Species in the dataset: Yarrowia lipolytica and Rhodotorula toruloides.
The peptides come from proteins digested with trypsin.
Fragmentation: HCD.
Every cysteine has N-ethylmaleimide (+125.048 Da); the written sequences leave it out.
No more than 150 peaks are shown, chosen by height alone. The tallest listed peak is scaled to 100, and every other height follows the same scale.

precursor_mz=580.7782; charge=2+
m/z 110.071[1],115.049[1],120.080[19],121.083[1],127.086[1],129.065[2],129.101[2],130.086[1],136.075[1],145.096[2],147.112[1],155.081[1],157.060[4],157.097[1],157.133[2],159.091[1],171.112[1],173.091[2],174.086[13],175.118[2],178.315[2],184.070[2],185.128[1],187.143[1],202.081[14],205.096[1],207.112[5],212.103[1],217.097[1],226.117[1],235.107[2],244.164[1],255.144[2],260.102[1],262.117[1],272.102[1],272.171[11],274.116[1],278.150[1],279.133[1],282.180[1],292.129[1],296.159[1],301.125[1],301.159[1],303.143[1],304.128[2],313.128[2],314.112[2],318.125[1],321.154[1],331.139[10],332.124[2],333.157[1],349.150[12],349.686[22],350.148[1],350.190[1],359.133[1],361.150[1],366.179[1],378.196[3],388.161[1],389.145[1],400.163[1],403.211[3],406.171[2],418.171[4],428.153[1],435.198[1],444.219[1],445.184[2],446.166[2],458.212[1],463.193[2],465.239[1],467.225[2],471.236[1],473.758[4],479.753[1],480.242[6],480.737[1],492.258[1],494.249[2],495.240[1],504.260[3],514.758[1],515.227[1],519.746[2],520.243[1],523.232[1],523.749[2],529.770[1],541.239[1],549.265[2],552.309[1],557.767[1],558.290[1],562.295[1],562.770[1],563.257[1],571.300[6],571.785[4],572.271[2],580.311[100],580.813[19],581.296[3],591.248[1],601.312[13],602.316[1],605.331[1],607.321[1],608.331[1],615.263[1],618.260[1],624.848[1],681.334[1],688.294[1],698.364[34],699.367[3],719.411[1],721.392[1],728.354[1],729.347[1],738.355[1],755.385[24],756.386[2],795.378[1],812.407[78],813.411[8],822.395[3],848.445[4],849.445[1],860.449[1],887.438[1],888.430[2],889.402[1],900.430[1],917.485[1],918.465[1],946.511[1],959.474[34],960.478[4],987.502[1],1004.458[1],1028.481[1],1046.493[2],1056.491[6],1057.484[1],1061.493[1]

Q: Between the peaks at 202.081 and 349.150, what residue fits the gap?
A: gap=147.069; residue=phenylalanine (F); residue mass=147.068

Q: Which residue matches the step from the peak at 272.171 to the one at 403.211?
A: Delta = 131.040; match: methionine (M) (residue mass 131.040).

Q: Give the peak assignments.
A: 812.407 y8, 698.364 y6, 959.474 y9, 755.385 y7, 349.686 y6²⁺, 120.080 F immonium, 202.081 b2, 601.312 y5, 174.086 a2, 349.150 b3, 272.171 y2, 331.139 b3-H2O, 813.411 y8 isotope, 480.242 y9²⁺, 207.112 SF-CO internal, 960.478 y9 isotope, 403.211 y3, 378.196 y7²⁺, 699.367 y6 isotope, 504.260 y4, 255.144 y2-NH3, 332.124 b3-NH3, 175.118 y1, 756.386 y7 isotope, 406.171 b4, 446.166 b5-NH3, 235.107 SF internal, 184.070 b2-H2O, 463.193 b5, 445.184 b5-H2O, 572.271 prec-NH3²⁺, 205.096 FG internal, 292.129 SFG internal, 262.117 FGG internal, 115.049 GG internal, 301.159 y5²⁺, 602.316 y5 isotope, 127.086 GP-CO internal, 350.190 y6²⁺ isotope, 155.081 GP internal, 471.236 y9-H2O²⁺, 795.378 y8-NH3, 435.198 a5, 681.334 y6-NH3, 217.097 SF-H2O internal, 321.154 a3, 388.161 b4-H2O, 389.145 b4-NH3, 212.103 GGP internal, 274.116 SFG-H2O internal, 278.150 PPT-H2O internal, 121.083 F immonium isotope, 738.355 y7-NH3, 296.159 PPT internal

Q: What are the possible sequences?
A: NSFGGPPTMPR
Certainty: confident

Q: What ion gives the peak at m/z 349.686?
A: What appears at m/z 349.686 is y6²⁺, namely the last 6 residues (PPTMPR), charge 2+.